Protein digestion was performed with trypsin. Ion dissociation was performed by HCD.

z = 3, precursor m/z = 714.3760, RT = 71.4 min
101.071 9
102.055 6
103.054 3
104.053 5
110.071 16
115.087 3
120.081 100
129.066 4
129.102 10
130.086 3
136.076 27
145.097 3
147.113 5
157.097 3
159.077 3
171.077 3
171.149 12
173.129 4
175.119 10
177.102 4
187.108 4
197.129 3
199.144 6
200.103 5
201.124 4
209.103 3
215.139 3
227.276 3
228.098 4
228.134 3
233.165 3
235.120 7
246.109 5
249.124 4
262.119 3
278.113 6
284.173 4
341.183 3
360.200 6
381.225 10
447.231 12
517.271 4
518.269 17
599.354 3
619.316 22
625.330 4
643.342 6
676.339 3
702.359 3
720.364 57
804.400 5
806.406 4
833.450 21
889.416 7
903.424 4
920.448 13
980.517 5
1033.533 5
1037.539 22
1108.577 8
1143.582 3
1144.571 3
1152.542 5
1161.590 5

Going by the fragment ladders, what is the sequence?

The precursor's neutral mass is 2140.106 Da, given m/z 714.3760 and charge 3+.

We read the y series from the C-terminus, starting from water plus a proton (19.018):
y1 175.119: +156.101 = R
y3 360.200: +185.081 = a gap, perhaps A + N, or G + Q
y4 447.231: +87.031 = S
y5 518.269: +71.038 = A
y6 619.316: +101.047 = T
y7 720.364: +101.048 = T
y8 833.450: +113.086 = L/I
y9 980.517: +147.067 = F
y10 1037.539: +57.022 = G
y11 1108.577: +71.038 = A
Between the last y ion and the whole peptide (MH+): 1032.54 = residues not identified by this step

Starting from a proton (1.007), the b series reads from the N-terminus:
b2 159.077: +158.070 = a gap, perhaps A + S, or G + T
b3 246.109: +87.032 = S
b 643.342: +397.233 = residues not identified by this step
b 806.406: +163.064 = Y
b 920.448: +114.042 = N
b 1033.533: +113.085 = L/I
b 1161.590: +128.057 = a gap, perhaps Q, or A + G

So far the sequence reads [158.070 Da]S[397.233 Da]YNLAGFLTTAS[185.081 Da]R, with masses in place of the unread parts. Read L as L or I.

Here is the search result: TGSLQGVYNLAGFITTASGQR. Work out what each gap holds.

- TG: calculated 158.069, observed 158.070
- LQGV: calculated 397.233, observed 397.233
- GQ: calculated 185.080, observed 185.081
Peptide mass: 2140.091 Da (calculated).

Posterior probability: 0.99
Fragment ions:
ion	m/z
immonium F	120.08
y7+	720.36
immonium Y	136.08
y10+	1037.54
y6+	619.32
y8+	833.45
y5+	518.27
b9+	920.45
y4+	447.23
internal GV-CO	129.10
y1+	175.12
immonium Q	101.07
y11+	1108.58
b7+	643.34
internal YN	278.11
y3+	360.20
b12+	1161.59
y9+	980.52
b10+	1033.53
b3+	246.11
internal SL	201.12
b9-NH3+	903.42
internal SL-CO	173.13
b3-H2O+	228.10
b8+	806.41
b7-H2O+	625.33
internal AG	129.07
internal GV	157.10
b12-H2O+	1143.58
b2+	159.08
internal NL	228.13
internal IT-H2O	197.13
b12-NH3+	1144.57
y7-H2O+	702.36
b4-H2O+	341.18
internal IT	215.14